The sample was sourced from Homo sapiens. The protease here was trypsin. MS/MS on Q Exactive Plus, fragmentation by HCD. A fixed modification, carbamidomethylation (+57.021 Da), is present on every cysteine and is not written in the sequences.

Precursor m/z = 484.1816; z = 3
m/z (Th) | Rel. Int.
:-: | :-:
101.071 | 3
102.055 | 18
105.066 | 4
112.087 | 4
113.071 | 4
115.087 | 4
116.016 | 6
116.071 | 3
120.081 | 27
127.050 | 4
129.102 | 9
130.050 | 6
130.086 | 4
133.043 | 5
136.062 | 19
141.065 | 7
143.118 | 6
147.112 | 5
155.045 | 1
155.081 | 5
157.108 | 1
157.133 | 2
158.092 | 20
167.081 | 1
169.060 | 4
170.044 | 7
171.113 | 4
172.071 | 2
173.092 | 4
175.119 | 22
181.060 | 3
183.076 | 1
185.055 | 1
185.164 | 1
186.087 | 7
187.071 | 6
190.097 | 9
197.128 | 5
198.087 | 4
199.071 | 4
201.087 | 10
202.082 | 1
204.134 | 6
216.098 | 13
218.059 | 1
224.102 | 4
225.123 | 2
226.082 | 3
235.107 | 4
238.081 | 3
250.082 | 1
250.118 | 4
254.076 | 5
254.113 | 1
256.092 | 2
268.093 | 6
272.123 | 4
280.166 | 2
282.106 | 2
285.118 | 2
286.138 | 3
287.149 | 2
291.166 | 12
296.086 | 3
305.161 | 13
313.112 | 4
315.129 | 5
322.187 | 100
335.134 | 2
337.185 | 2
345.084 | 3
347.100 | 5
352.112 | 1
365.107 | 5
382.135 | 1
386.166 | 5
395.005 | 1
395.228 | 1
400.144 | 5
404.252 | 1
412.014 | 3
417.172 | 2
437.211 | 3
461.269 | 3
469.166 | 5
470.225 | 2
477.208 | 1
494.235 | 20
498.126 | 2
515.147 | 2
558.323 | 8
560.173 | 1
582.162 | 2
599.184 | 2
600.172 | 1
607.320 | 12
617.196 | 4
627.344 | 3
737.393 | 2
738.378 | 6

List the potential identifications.
SQS(ph)DCGELGDFR (firm)

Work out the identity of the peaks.
101.071	imm. Q
102.055	imm. E
112.087	imm. R-17
120.081	imm. F
133.043	imm. C(cam)
143.118	internal LG-28
157.108	y1-18
158.092	y1-17
169.060	internal GE-18
171.113	internal LG
175.119	y1
187.071	internal GE
198.087	b2-18
199.071	b2-17
216.098	b2
218.059	internal CG
285.118	b3-98
286.138	internal LGD
305.161	y2-17
322.187	y2
347.100	internal CGE
400.144	b4-98
437.211	y3
477.208	y8^2
494.235	y4
498.126	b4
560.173	b5-98
607.320	y5
617.196	b6-98